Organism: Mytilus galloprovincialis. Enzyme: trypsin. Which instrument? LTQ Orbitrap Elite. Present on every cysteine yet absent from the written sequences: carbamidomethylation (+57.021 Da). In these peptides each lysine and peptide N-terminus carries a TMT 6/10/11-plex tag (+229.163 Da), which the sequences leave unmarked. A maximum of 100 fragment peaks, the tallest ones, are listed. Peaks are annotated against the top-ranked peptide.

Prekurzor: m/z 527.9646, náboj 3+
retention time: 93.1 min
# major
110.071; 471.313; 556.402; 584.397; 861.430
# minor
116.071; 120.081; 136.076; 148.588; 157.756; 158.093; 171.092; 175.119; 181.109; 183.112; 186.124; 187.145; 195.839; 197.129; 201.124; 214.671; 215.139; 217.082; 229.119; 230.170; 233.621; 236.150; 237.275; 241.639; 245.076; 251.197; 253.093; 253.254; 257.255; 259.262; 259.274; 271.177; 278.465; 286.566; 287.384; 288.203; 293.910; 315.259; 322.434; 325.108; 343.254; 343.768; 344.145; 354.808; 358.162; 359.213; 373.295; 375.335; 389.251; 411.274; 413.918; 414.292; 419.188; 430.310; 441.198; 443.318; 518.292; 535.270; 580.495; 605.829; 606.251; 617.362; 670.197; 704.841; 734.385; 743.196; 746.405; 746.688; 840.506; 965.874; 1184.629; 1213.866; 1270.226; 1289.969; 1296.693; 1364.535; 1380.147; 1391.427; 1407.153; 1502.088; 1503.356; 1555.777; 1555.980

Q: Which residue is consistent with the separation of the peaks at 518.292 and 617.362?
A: The separation is 99.070, consistent with valine (V) at residue mass 99.068.

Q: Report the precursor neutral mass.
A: Neutral mass = 3 × (m/z − 1.00728) = 1580.872 Da.

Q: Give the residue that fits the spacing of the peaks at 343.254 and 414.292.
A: That is a gap of 71.038, so it matches alanine (A) (residue mass 71.037).

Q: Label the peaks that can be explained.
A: 175.119 is y1; 288.203 is y2; 389.251 is y3; 518.292 is y4; 617.362 is y5; 746.405 is y6; 861.430 is y7; 343.254 is b1; 414.292 is b2; 471.313 is b3; 584.397 is b4; 158.093 is y1-NH3; 271.177 is y2-NH3; 186.124 is y3-H2O^2; 315.259 is a1; 443.318 is a3; 556.402 is a4; 187.145 is internal TI-CO; 197.129 is internal TI-H2O; 201.124 is internal EV-CO; 215.139 is internal TI; 217.082 is internal DE-CO; 229.119 is internal EV; 245.076 is internal DE; 253.093 is internal HD; 344.145 is internal DEV; 358.162 is internal EVE; 110.071 is imm H; 230.170 is intact tag

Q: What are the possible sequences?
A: IAGLHDEVETIR, 99%

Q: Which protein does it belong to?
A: Beta-chimaerin (MGAL_10B043909, A0A8B6GY58), residues 335 to 346; the same sequence is also encoded elsewhere (other genes: 1).

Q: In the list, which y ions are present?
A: y1, y2, y3, y4, y5, y6 and y7.

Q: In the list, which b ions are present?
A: b1, b2, b3 and b4.